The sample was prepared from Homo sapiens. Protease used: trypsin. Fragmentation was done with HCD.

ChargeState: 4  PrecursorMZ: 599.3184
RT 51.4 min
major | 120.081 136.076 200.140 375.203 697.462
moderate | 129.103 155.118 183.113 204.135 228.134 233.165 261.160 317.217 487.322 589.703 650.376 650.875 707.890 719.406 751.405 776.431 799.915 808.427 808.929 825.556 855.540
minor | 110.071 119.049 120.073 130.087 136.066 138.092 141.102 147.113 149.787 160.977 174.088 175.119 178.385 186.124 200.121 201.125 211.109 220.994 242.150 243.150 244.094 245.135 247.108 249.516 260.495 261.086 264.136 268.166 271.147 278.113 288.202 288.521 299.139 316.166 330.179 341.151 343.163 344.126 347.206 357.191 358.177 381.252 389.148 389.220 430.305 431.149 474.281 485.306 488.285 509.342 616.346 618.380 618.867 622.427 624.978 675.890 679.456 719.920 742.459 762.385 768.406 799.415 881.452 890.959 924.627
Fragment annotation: 147.113 y1 +K, 204.135 y2 +G, 317.217 y3 +L, 430.305 y4 +L, 487.322 y5 +G, 697.462 y7 +PL, 825.556 y8 +K, 924.627 y9 +V, 650.376 y12 2+ +NNM(+15.99), 707.890 y13 2+ +D, 751.405 y14 2+ +S, 808.427 y15 2+ +N, 228.134 b2 +NL, 375.203 b3 +F, 488.285 b4 +L, 616.346 b5 +Q, 129.103 y1-H2O, 130.087 y1-NH3, 186.124 y2-H2O, 618.380 y12-CH4SO 2+, 675.890 y13-CH4SO 2+, 719.406 y14-CH4SO 2+, 776.431 y15-CH4SO 2+, 799.415 y15-H2O 2+, 799.915 y15-NH3 2+, 881.452 y16-NH3 2+, 211.109 b2-NH3, 357.191 b3-H2O, 358.177 b3-NH3, 762.385 b6-NH3, 200.140 a2, 347.206 a3, 233.165 internal LF-CO, 242.150 internal LQ, 261.160 internal LF, 268.166 internal PLG, 278.113 internal YN, 381.252 internal PLGL, 389.220 internal FLQ, 431.149 internal NSDN, 120.081 immonium F, 136.076 immonium Y, 650.875 y12 2+ iso1, 808.929 y15 2+ iso1
Candidate sequences:
1) NLFLQYNSDNNM(+15.99)VKPLGLLGK	0.99
Modified residues: oxidation on M12
Molecular formula: C107H172N28O32S
Calculated mass: 2393.2413 Da
Precursor mass error: +1.3 ppm
Matched intensity: 78%
Organism: Homo sapiens
Precursor neutral mass: 2393.244 Da
Order taken from the database: N1-L2, N10-M12, P15-L16